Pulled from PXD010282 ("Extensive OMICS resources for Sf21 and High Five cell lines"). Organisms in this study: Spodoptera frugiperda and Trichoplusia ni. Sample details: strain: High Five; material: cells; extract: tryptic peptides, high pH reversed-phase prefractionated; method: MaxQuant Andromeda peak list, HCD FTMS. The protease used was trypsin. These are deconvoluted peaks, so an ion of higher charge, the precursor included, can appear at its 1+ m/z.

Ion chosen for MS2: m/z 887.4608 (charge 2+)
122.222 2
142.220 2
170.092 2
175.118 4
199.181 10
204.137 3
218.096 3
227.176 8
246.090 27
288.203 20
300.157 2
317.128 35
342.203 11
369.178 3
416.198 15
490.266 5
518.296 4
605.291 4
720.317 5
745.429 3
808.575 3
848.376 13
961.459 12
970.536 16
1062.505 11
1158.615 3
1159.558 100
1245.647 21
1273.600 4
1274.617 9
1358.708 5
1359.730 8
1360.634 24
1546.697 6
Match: NMAVISTSPQNLNTVGK
Conf.: 99%
PTMs: none
Formula: C74H128N22O26S
Mass error: -1.1 ppm
Explained intensity: 32%
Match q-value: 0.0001
From protein: Protein split ends isoform X1 (LOC113492996, A0A7E5VE49)
Observed mass: 1772.907 Da
Order not fixed by the main ion series: N1-M2, T7-S8, P9-Q10, N11-L12, N13-V15, G16-K17
Peak assignments: 204.137 y2, 218.096 a2, 246.090 b2, 317.128 b3, 416.198 b4, 518.296 y5, 745.429 y7, 970.536 y9, 1158.615 y11, 1245.647 y12